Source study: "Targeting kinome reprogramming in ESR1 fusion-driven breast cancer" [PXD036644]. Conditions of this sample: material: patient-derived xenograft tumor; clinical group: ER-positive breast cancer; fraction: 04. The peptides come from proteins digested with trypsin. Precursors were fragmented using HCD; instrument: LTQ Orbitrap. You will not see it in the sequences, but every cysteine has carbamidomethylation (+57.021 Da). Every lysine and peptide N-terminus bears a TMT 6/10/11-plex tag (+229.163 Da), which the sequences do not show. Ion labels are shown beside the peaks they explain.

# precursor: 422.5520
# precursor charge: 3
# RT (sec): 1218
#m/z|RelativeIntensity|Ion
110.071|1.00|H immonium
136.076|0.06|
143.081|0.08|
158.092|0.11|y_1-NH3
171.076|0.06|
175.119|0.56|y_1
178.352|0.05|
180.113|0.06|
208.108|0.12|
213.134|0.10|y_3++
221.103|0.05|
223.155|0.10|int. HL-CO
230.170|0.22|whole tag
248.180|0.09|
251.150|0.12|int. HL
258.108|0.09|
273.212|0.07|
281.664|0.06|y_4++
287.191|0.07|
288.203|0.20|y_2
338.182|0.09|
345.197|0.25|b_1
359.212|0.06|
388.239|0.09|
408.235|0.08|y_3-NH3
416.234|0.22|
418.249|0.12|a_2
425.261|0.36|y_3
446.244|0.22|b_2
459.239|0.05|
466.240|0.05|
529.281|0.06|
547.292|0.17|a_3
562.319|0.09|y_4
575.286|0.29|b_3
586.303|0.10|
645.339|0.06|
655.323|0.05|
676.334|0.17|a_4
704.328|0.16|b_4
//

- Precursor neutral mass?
  (m/z − 1.00728) × 3 = 1264.634 Da.

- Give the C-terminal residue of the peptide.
  Arginine, written R.

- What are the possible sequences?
  DTEEHHLR
Probability: 99%
Next best: nothing close

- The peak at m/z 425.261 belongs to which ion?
  At m/z 425.261 the ion is y_3, which denotes the last 3 residues (HLR), charge 1+.

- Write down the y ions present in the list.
  y1, y2, y3 and y4.

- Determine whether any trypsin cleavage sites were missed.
  Zero.